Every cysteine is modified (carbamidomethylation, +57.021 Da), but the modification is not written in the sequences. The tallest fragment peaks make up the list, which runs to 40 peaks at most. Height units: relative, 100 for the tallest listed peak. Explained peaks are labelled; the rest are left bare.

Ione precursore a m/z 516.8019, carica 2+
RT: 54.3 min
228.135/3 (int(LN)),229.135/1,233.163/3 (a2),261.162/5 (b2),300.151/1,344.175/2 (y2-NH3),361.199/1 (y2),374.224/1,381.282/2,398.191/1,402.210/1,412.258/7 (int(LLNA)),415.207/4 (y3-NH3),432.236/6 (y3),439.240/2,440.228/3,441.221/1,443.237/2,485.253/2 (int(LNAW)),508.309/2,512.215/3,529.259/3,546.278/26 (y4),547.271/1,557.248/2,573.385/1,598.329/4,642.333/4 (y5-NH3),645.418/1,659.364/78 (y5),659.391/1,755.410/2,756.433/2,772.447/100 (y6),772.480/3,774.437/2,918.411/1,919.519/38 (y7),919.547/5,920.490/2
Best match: IFLLNAWR (confidence 99%)
Molecular formula: C51H77N13O10
Calculated mass: 1031.5916 Da
Error: -2.3 ppm
Matched intensity: 84%
Backbone bonds with an ion: 6 of 7
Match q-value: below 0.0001
Precursor neutral mass: 1031.589 Da
Residues whose order the peaks leave open: W7-R8

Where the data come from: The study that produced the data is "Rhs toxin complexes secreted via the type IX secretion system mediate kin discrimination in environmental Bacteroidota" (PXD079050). The origin of the sample is Chryseobacterium nematophagum. Sample conditions: material: culture supernatant (secreted proteins); time: overnight culture; extract: TCA precipitation. Digestion was done with trypsin. Acquired on timsTOF HT.